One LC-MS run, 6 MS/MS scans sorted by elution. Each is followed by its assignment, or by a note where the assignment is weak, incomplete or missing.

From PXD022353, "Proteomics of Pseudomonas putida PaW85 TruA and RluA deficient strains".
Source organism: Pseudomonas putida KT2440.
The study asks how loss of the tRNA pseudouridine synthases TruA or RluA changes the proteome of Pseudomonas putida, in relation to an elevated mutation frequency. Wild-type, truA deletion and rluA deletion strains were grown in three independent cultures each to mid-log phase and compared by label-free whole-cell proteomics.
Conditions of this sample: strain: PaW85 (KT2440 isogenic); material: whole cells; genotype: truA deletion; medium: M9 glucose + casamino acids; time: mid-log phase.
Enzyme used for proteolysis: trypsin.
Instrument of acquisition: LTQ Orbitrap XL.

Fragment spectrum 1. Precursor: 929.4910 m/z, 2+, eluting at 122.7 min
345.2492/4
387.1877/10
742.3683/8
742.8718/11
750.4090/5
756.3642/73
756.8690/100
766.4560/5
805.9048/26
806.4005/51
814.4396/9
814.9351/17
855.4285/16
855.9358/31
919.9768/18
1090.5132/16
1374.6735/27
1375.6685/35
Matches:
- IDEYRNALDNGLHVVK isolated at M+2 - 0.90
Molecular formula: C81H130N24O26; Intensity explained: 92%; Bonds covered: 6 of 15
Fragment matches:
y3	345.2492
y7	766.4560
y14 2+	814.4396
b9	1090.5132
b12	1374.6735
b13 2+	756.3642
b14 2+	805.9048
b15 2+	855.4285
precursor-NH3 2+	919.9768
b13 2+ iso1	756.8690
b14 2+ iso1	806.4005
y14 2+ iso1	814.9351
b15 2+ iso1	855.9358
b12 iso1	1375.6685

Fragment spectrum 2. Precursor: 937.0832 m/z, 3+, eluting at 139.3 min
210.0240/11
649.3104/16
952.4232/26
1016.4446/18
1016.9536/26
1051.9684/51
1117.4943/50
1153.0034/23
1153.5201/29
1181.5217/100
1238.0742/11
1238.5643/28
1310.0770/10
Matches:
- GMGSLGAMAQAQGSSDRYFQDSSAGAEK isolated at M+2 - 0.90
Molecular formula: C114H179N35O44S2; Intensity explained: 83%; Bonds covered: 9 of 27
Fragment matches:
y7	649.3104
y18 2+	952.4232
y19 2+	1016.4446
y20 2+	1051.9684
y21 2+	1117.4943
y22 2+	1153.0034
y23 2+	1181.5217
y24 2+	1238.0742
y26 2+	1310.0770
y19 2+ iso1	1016.9536

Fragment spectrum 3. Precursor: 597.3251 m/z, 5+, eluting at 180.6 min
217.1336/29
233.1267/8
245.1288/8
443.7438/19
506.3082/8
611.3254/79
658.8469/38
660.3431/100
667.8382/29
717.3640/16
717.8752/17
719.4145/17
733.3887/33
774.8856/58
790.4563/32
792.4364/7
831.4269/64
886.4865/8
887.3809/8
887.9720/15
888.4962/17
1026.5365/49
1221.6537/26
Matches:
- NVNWQGKPVALLLDVGHNPHAAQYLAR isolated at M+1 - 0.85
Molecular formula: C135H209N41O36; Intensity explained: 39%; Bonds covered: 7 of 26
Fragment matches:
y7	792.4364
y9	1026.5365
y12 2+	667.8382
y13 2+	717.3640
y14 2+	774.8856
y15 2+	831.4269
y16 2+	887.9720
b23-H2O 2+	1221.6537

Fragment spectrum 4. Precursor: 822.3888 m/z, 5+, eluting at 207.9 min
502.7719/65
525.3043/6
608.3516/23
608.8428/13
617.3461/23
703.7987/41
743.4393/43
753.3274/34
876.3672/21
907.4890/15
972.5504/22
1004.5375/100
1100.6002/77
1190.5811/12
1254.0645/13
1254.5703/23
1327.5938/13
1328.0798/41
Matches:
- AKYHGYDNEQEGVM(+15.99)DVVNGKADAFVYDAPYNVVAVDK isolated at M+1 - 0.55
Fragment matches:
y8	907.4890
y9	1004.5375
y9 2+	502.7719
b23 2+	1254.5703
b24 2+	1328.0798

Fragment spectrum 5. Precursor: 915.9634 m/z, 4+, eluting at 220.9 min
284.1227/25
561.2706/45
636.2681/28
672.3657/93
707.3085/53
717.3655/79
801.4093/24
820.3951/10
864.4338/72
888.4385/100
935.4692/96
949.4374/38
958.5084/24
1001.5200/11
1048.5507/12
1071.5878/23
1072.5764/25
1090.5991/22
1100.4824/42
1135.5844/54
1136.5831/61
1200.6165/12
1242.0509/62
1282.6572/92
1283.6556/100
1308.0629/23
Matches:
- QFGPSASAVILPEGQSQQTSFANLGAALSEPDTAIR isolated at M+2 - 0.45
- QFGPSASAVILPEGQSQQTSFAN(+0.98)LGAALSEPDTAIR isolated at M+1 - 0.05
A deamidated peptide is hard to tell from a heavier isotope of the unmodified one.
Fragment matches for the first candidate:
y6	672.3657
y7	801.4093
y8	888.4385
y9	1001.5200
y10	1072.5764
y12	1200.6165
b10	958.5084
b11	1071.5878
internal-PEG	284.1227

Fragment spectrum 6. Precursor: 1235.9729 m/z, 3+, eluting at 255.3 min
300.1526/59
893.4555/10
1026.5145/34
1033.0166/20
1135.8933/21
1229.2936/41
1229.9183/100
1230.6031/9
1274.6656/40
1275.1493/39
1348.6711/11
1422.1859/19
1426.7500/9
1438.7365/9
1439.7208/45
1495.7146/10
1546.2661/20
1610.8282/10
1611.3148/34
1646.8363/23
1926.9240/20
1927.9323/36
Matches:
- VAELAESKDVDGIVITHGTDTLEETAFFLN(+0.98)LVEK isolated at M+1 - 0.45
- VAELAESKDVDGIVITHGTDTLEETAFFLNLVEK isolated at M+2 - 0.10
A deamidated peptide is hard to tell from a heavier isotope of the unmodified one.
Fragment matches for the first candidate:
y18 2+	1033.0166
y23 2+	1274.6656
y29 2+	1611.3148
y30 2+	1646.8363
b3	300.1526
b14	1426.7500